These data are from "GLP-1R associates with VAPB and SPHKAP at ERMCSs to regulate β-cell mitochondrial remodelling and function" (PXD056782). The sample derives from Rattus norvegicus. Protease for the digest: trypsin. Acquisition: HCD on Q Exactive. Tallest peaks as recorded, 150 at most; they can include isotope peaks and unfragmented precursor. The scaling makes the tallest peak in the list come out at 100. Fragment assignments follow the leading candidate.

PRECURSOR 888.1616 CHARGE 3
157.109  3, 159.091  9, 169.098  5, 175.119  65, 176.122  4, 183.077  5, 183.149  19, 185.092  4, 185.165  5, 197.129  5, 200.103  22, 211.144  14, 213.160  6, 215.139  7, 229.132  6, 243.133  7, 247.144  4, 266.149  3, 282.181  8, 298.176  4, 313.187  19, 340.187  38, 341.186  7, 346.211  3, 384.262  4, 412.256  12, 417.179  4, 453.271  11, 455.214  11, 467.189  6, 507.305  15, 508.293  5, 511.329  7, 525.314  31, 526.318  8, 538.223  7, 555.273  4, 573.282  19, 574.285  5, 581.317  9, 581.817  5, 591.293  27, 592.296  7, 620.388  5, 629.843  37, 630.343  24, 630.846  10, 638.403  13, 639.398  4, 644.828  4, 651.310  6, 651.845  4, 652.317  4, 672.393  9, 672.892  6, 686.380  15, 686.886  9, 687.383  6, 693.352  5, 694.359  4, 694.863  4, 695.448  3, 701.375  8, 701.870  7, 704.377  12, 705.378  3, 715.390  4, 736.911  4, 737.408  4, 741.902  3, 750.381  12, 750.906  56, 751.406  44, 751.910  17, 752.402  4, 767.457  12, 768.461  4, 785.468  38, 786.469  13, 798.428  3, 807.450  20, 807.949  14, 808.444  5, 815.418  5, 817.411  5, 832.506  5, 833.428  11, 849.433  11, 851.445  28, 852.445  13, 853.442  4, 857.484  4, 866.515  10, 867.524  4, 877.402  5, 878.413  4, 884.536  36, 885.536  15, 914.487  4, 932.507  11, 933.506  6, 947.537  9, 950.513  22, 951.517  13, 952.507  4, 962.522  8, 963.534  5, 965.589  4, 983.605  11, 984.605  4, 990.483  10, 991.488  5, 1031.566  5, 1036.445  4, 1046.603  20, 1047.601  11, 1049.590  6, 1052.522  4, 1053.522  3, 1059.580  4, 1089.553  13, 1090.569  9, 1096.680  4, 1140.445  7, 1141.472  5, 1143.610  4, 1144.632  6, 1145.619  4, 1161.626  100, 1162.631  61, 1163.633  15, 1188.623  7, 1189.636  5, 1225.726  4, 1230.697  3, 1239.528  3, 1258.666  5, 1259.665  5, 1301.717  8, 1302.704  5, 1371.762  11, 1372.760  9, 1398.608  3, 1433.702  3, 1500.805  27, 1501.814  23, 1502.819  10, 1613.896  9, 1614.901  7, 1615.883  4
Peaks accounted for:
- y1-H2O, 157.109
- PA internal, 169.098
- y1, 175.119
- y1 isotope, 176.122
- b2-NH3, 183.077
- PI-CO internal, 183.149
- LV-CO internal, 185.165
- b2, 200.103
- PI internal, 211.144
- LV internal, 213.160
- IE-CO internal, 215.139
- IE internal, 243.133
- VF internal, 247.144
- LPA internal, 282.181
- b3, 313.187
- PIE internal, 340.187
- VVF internal, 346.211
- a4, 384.262
- b4, 412.256
- PALC[Dioxidation] internal, 417.179
- PIEL internal, 453.271
- DPIE internal, 455.214
- HDVD internal, 467.189
- b5, 511.329
- b11^2, 581.317
- b11^2 isotope, 581.817
- y5, 591.293
- y5 isotope, 592.296
- b12^2, 629.843
- b12^2 isotope, 630.343
- b12^2 2nd isotope, 630.846
- b13^2, 686.380
- b13^2 isotope, 686.886
- b13^2 2nd isotope, 687.383
- b7, 695.448
- y6, 704.377
- y6 isotope, 705.378
- b14-H2O^2, 741.902
- b14^2, 750.906
- b14^2 isotope, 751.406
- b14^2 2nd isotope, 751.910
- b15^2, 807.450
- b15^2 isotope, 807.949
- b15^2 2nd isotope, 808.444
- b8, 832.506
- y7, 851.445
- y7 isotope, 852.445
- y7 2nd isotope, 853.442
- b9, 947.537
- y8, 950.513
- y8 isotope, 951.517
- b10, 1046.603
- b10 isotope, 1047.601
- y9, 1049.590
- b11-H2O, 1143.610
- b11, 1161.626
- b11 isotope, 1162.631
- b11 2nd isotope, 1163.633
- b13, 1371.762
- b13 isotope, 1372.760
- b14, 1500.805
- b14 isotope, 1501.814
- b14 2nd isotope, 1502.819
- b15, 1613.896
- b15 isotope, 1614.901
Proposed peptide: AQLVVIAHDVDPIELVVFLPALC[Dioxidation]R (0.85); alternatively something unlisted (0.15)
Error: +2.5 ppm | Cleavages seen: 18 of 23 | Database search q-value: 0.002 | Neutral mass: 2661.463 Da | Order not fixed by the main ion series: A1-Q2, I6-A7, P20-C23